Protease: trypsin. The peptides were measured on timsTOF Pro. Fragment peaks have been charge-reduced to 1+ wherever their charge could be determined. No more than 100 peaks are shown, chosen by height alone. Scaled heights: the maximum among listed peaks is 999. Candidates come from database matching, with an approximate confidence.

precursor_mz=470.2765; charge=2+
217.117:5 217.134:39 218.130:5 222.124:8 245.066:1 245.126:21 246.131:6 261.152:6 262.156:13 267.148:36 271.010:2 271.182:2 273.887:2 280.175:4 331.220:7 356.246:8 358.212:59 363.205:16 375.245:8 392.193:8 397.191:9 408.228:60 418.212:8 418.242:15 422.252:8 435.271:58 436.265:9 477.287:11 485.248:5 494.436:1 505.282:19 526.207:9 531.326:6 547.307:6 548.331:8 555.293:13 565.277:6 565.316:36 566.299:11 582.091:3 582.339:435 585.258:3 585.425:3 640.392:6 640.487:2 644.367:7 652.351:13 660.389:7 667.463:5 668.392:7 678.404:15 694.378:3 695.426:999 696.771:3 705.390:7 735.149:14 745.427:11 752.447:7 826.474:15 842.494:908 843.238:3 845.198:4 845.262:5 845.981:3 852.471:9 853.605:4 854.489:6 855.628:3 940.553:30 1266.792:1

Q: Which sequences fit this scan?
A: PFLFFIR
Posterior probability: 0.99

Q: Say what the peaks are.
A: 695.426 (y5), 842.494 (y6), 582.339 (y4), 408.228 (internal FLF), 358.212 (b3), 435.271 (y3), 217.134 (a2), 565.316 (y4-17), 245.126 (b2), 505.282 (b4), 418.242 (y3-17), 678.404 (y5-17), 652.351 (b5), 555.293 (internal FLFF), 477.287 (a4), 246.131 (b2 isotope)